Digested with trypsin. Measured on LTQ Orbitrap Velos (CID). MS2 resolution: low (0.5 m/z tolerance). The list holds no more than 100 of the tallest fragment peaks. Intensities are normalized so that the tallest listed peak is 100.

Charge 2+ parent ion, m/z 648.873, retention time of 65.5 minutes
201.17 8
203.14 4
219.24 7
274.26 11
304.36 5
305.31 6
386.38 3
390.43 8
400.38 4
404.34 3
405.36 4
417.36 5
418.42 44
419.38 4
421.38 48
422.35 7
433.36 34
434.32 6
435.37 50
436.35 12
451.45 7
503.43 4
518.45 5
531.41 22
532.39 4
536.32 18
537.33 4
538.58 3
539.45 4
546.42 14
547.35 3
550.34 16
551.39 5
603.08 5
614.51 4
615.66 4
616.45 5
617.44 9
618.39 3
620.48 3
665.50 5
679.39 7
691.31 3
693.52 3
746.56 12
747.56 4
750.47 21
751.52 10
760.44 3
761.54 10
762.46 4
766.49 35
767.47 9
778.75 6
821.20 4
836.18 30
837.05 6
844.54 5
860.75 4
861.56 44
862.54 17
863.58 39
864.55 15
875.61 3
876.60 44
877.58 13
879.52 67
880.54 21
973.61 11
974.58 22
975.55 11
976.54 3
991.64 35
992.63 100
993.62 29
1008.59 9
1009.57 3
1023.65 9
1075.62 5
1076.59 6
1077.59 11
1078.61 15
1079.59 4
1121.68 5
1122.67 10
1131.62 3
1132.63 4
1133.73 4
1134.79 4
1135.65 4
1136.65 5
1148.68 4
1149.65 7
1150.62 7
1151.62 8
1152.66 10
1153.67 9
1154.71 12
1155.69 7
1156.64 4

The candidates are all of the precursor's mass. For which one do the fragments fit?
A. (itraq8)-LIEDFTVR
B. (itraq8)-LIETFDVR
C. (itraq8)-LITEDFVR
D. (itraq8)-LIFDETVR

Select C ((itraq8)-LITEDFVR). Matched b and y fragment ions: 7 for A, 9 for B, 12 for C and 7 for D.

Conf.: 0.99
Ion assignments:
274.26 → y_2
390.43 → a_1
404.34 → y_3-NH3
418.42 → b_1
419.38 → b_1 isotope
421.38 → y_3
422.35 → y_3 isotope
503.43 → a_2
518.45 → y_4-H2O
531.41 → b_2
532.39 → b_2 isotope
536.32 → y_4
537.33 → y_4 isotope
614.51 → b_3-H2O
665.50 → y_5
761.54 → b_4
762.46 → b_4 isotope
766.49 → y_6
767.47 → y_6 isotope
876.60 → b_5
877.58 → b_5 isotope
879.52 → y_7
880.54 → y_7 isotope
1023.65 → b_6
1122.67 → b_7